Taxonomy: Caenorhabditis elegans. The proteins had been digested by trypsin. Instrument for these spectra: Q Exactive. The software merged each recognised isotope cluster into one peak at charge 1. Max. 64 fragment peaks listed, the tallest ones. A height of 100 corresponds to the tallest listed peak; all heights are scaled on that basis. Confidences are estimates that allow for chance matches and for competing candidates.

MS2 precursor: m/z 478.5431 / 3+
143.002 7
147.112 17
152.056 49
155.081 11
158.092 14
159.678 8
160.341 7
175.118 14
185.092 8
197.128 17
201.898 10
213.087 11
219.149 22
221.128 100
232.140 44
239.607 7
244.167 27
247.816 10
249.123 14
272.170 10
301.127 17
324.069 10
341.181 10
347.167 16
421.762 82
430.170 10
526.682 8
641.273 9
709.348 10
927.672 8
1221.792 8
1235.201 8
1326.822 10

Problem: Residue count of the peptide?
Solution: Length: 11 residues.

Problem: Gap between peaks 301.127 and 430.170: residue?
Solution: The spacing comes out at 129.043. That corresponds to glutamate (E), residue mass 129.043.

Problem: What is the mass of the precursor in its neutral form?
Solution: 1432.607 Da [(m/z − 1.00728) × 3].

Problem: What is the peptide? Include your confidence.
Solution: YHEYSLYMDGR (prob. 99%)

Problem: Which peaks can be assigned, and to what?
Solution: 232.140 (y2), 301.127 (b2), 347.167 (y3), 175.118 (y1), 158.092 (y1-NH3), 430.170 (b3), 641.273 (y5), 239.607 (y4++)

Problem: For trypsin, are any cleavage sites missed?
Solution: There are none.